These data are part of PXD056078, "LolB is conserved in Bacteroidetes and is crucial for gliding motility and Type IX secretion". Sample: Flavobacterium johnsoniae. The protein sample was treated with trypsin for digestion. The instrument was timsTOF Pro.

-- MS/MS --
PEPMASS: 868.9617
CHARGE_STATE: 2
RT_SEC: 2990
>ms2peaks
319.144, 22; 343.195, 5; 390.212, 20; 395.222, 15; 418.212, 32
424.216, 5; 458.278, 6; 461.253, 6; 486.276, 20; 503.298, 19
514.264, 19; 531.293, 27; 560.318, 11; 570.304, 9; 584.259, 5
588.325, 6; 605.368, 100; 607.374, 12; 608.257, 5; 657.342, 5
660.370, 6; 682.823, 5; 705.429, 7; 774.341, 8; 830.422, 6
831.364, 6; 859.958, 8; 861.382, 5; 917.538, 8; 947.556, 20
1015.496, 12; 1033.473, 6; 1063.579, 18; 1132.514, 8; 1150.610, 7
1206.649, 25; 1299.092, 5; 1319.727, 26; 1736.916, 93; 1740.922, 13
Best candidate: FGNVLGSN[Deamidated]GSVVPLFTK
Conf.: highly likely, 90%
Monoisotopic mass: 1735.9145 Da | Explained intensity: 55% | Bonds covered: 7 of 16 | Measured neutral mass: 1735.909 Da
Assigned peaks: b3 = 319.14; y3 = 395.22; b4 = 418.21; a5 = 503.30; b5-NH3 = 514.26; b5 = 531.29; b6-H2O = 570.30; b6 = 588.33; y5 = 605.37; b7-H2O = 657.34; y13++ = 660.37; parent-H2O++ = 859.96; y9 = 947.56; b11-H2O = 1015.50; y12 = 1206.65; y13 = 1319.73